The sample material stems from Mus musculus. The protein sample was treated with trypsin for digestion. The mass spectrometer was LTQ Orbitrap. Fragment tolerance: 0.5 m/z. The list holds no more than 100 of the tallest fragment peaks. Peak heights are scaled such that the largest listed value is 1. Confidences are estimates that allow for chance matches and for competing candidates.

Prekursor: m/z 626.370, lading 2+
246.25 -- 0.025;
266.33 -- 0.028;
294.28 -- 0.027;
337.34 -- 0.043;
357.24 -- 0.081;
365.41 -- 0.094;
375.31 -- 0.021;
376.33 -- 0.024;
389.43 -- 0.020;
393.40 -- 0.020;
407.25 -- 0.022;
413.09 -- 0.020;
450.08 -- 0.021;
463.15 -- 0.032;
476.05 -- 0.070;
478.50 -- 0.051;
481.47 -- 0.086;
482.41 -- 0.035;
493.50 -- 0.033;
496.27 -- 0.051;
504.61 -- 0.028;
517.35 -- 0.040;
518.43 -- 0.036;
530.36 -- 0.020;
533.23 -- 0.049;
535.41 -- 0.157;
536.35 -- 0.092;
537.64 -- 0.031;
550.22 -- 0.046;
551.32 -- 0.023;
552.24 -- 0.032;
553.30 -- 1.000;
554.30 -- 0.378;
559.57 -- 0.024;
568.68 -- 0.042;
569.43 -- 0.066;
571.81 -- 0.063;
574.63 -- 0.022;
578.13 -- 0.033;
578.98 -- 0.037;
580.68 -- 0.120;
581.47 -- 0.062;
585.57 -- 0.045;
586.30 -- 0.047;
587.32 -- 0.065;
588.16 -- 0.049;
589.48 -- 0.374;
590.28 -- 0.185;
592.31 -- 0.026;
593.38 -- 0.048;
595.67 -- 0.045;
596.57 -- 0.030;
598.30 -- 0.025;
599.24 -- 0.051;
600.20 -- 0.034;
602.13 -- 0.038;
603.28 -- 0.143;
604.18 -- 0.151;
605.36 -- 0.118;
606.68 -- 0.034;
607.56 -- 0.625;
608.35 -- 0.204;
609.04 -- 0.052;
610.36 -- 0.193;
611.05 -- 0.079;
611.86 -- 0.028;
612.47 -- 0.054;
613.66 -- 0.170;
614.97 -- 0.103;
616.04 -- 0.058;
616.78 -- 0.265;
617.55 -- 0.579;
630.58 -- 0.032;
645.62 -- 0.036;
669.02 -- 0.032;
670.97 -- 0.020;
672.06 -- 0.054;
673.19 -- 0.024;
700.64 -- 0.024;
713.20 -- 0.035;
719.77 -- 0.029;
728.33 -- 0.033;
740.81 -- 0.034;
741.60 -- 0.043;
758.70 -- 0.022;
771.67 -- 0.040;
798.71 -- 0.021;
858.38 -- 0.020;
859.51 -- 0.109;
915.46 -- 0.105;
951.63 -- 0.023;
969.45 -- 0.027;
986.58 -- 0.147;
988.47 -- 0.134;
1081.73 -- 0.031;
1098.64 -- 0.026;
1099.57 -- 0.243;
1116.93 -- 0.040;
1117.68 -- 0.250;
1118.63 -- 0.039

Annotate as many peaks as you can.
y2 at 266.33, y3 at 337.34, b5-H2O at 604.18, p-H2O^2 at 617.55, y8 at 859.51, b8 at 915.46, b9-NH3 at 969.45, b9 at 986.58, y9 at 988.47, b10 at 1099.57, y10 at 1117.68, y10 13C at 1118.63

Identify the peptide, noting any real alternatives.
K(+6.02)EETQPPVALK(+6.02) (almost certain)

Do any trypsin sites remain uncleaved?
Missed cleavages: none.

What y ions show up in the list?
y2, y3, y8, y9 and y10.

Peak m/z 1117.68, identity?
m/z 1117.68: y10, the last 10 residues (EETQPPVALK), charge 1+.

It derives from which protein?
SERPINE1 mRNA-binding protein 1 (Serbp1, Q9CY58), residues 92 to 102.